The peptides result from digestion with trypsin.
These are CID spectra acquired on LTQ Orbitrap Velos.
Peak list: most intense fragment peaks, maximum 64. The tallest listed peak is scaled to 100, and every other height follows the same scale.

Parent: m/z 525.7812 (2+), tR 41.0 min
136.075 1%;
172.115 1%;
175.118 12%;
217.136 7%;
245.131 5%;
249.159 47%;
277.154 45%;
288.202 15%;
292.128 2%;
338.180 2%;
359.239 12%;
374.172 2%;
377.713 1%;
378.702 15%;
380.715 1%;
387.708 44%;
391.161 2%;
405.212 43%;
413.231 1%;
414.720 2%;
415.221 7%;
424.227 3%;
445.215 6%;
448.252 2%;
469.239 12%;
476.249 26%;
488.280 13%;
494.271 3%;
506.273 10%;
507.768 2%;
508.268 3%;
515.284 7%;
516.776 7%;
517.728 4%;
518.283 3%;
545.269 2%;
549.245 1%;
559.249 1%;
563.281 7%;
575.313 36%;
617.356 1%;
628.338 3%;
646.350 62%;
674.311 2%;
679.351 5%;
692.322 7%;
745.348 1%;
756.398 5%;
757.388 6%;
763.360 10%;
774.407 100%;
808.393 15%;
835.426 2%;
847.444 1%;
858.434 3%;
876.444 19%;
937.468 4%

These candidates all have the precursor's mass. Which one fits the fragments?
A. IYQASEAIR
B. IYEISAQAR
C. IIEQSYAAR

IYQASEAIR, listed as A.

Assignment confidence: very strong
Ion assignments: 136.075 Y immonium; 175.118 y1; 249.159 a2; 277.154 b2; 288.202 y2; 292.128 int YQ; 359.239 y3; 378.702 y7-H2O(2+); 387.708 y7(2+); 405.212 b3; 448.252 a4; 469.239 y8(2+); 476.249 b4; 488.280 y4; 516.776 precursor-H2O(2+); 545.269 b5-H2O; 563.281 b5; 575.313 y5; 628.338 y6-H2O; 646.350 y6; 674.311 b6-H2O; 692.322 b6; 745.348 b7-H2O; 756.398 y7-H2O; 757.388 y7-NH3; 763.360 b7; 774.407 y7; 858.434 b8-H2O; 876.444 b8; 937.468 y8